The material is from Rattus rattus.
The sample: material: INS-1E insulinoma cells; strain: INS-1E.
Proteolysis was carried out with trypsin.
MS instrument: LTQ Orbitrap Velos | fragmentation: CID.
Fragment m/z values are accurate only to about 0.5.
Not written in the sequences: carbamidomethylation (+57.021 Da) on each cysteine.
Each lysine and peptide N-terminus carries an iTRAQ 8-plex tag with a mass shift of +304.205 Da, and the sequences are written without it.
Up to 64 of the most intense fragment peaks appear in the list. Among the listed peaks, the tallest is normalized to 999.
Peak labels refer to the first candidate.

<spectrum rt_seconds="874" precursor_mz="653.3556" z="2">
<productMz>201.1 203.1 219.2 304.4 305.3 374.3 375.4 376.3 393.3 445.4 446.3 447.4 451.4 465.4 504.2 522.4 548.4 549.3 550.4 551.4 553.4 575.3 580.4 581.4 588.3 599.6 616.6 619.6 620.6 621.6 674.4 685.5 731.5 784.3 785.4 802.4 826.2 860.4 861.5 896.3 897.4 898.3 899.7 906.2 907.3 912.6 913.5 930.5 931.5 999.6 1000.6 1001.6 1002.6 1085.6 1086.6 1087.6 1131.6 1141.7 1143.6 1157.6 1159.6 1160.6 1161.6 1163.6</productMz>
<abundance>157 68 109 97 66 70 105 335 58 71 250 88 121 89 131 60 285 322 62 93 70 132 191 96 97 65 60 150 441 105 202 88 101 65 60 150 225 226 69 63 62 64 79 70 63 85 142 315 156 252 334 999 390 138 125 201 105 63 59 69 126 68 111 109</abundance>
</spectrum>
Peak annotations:
y(3): 375.4
y(4): 446.3
y(5): 575.3
y(6): 674.4
y(7): 802.4
y(8): 930.5
b(1): 376.3
b(2): 504.2
b(4): 731.5
b(5): 860.4
b(6): 931.5
b(8): 1131.6
b(6)-H2O or y(8)-NH3: 913.5
y(4) 13C: 447.4
b(5) 13C: 861.5
Matches: {"AQQVEAAER": 0.99}
PTMs: only the fixed ones | Molecular formula: C47[13C]7H92N17[15N]O19 | Theoretical neutral mass: 1304.6991 Da | Error: -1.9 ppm | Intensity explained: 26% | Bonds covered: 7 of 8 | Protein match: Plectin (Plec, P30427) | Location: 1577-1585 | Neutral mass: 1304.697 Da | Stretches of unproven order: A7-E8